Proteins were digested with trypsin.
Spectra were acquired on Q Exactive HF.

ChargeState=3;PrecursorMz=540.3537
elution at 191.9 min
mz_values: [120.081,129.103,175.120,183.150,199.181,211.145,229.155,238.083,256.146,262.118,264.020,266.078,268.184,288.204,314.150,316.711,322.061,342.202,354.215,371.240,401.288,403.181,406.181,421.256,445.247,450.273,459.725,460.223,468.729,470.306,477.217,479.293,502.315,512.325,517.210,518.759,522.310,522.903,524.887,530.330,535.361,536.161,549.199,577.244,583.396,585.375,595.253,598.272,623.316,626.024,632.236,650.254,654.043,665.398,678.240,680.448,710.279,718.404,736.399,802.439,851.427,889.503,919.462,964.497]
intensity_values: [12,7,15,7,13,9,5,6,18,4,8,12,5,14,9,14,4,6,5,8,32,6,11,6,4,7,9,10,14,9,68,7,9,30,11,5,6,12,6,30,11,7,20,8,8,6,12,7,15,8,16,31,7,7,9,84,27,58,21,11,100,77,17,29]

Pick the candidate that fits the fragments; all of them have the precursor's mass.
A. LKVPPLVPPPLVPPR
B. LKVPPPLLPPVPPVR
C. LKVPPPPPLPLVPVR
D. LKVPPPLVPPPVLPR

The answer is C. Matched b and y fragment ions: 3 for A, 5 for B, 8 for C and 4 for D.

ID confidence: 0.99
Explained peaks:
* 680.448 = y6+
* 175.120 = y1+
* 316.711 = b6++
* 535.361 = b5+
* 470.306 = y4+
* 211.145 = b4-NH3++
* 371.240 = y3+
* 583.396 = y5+
* 354.215 = y3-NH3+
* 268.184 = b5++